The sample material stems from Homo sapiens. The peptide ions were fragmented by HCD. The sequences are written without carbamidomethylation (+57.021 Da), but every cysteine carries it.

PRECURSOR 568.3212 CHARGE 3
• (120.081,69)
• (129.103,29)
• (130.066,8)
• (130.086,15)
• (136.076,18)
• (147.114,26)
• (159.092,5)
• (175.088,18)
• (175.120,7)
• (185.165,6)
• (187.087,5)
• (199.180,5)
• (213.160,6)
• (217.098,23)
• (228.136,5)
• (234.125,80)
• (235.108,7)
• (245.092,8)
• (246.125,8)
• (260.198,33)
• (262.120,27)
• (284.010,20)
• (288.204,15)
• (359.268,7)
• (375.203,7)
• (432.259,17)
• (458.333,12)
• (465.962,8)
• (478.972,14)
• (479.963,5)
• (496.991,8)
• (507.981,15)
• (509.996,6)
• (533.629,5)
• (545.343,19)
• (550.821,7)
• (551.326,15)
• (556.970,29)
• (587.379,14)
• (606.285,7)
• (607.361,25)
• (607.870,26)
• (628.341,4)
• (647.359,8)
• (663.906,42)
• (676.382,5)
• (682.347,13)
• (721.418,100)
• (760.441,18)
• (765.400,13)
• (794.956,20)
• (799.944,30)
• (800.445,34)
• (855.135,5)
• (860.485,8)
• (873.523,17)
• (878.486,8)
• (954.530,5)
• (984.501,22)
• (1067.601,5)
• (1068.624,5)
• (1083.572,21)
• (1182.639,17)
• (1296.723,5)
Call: NFDILRDELEVVLK
Confidence in the match: 0.99
Modifications: none | Molecular formula: C77H127N19O24 | Source protein: Neprilysin (MME, P08473) | Location: 106-119 | Species: Homo sapiens | Precursor neutral mass: 1701.942 Da
Peak assignments:
m/z 147.11: y1+
m/z 260.20: y2+
m/z 359.27: y3+
m/z 458.33: y4+
m/z 587.38: y5+
m/z 550.82: y9++
m/z 607.36: y10++
m/z 663.91: y11++
m/z 721.42: y12++
m/z 794.96: y13++
m/z 262.12: b2+
m/z 129.10: y1-H2O+
m/z 130.09: y1-NH3+
m/z 245.09: b2-NH3+
m/z 234.13: a2+
m/z 185.17: internal VL-CO
m/z 213.16: internal VL
m/z 120.08: immonium F